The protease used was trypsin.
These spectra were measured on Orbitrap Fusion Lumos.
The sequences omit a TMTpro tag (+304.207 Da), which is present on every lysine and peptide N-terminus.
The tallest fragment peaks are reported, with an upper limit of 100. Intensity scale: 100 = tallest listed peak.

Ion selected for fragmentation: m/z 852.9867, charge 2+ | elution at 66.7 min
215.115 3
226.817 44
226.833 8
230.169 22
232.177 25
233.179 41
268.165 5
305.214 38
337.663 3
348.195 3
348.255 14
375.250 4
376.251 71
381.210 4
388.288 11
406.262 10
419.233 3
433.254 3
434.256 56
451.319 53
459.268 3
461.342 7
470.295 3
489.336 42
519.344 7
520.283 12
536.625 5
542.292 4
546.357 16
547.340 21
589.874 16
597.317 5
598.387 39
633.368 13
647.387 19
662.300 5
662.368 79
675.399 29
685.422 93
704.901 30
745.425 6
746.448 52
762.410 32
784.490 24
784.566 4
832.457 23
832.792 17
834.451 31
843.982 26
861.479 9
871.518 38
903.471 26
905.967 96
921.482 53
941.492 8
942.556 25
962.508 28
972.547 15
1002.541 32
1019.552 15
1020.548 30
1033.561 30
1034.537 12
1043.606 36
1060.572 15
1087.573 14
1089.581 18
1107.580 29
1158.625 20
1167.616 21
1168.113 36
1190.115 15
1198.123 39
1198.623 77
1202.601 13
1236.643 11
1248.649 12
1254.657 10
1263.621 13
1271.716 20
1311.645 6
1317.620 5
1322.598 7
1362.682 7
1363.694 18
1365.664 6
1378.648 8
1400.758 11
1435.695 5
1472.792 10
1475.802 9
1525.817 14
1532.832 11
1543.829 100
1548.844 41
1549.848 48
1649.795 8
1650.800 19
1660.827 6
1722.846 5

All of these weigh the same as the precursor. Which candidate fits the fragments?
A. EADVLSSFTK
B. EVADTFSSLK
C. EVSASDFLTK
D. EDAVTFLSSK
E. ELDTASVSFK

E.

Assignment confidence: confident
Fragment ions: 685.422: y3; 662.368: b3; 434.256: b1; 921.482: b6; 451.319: y1; 598.387: y2; 305.214: whole tag; 871.518: y5; 1043.606: y7; 1002.541: b7-H2O; 834.451: b5; 1020.548: b7; 1107.580: b8; 843.982: p-H2O^2; 903.471: b6-H2O; 942.556: y6; 784.490: y4; 547.340: b2; 1158.625: y8; 1271.716: y9; 1089.581: b8-H2O; 1236.643: b9-H2O; 406.262: a1; 1254.657: b9; 519.344: a2